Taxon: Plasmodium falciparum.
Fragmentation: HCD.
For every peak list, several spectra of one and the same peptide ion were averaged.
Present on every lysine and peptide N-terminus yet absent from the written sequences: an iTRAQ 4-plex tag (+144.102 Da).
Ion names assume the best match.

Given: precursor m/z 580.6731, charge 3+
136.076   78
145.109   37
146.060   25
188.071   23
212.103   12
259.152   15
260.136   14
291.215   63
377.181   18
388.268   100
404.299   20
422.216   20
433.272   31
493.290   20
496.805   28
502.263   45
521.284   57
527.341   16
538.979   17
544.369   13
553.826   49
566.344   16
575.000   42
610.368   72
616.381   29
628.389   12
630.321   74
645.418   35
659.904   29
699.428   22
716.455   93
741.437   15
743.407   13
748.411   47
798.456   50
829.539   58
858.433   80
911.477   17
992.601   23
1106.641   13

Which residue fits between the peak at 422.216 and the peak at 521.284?
Here the gap is 99.068, a match for valine (V) with its residue mass of 99.068.

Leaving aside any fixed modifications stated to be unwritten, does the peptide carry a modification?
Negative.

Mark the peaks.
291.215 y1 +K
388.268 y2 +P
544.369 y3 +R
645.418 y4 +T
716.455 y5 +A
829.539 y6 +L
992.601 y7 +Y
496.805 y7++
1106.641 y8 +N
553.826 y8++
610.368 y9++ +L
659.904 y10++ +V
741.437 y11++ +Y
259.152 b1 +N
422.216 b2 +Y
521.284 b3 +V
748.411 b5 +LN
911.477 b6 +Y
527.341 y3-NH3
628.389 y4-NH3
699.428 y5-NH3
493.290 a3
575.000 precursor-NH3+++
136.076 Y immonium
145.109 cleaved tag

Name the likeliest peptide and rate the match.
NYVLNYLATRPK [0.99]

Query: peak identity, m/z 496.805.
m/z 496.805 is labelled y7++, which refers to the last 7 residues (YLATRPK), charge 2+.

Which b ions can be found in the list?
b1, b2, b3, b5 and b6.

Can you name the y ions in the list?
y1, y2, y3, y4, y5, y6, y7, y8, y9, y10 and y11.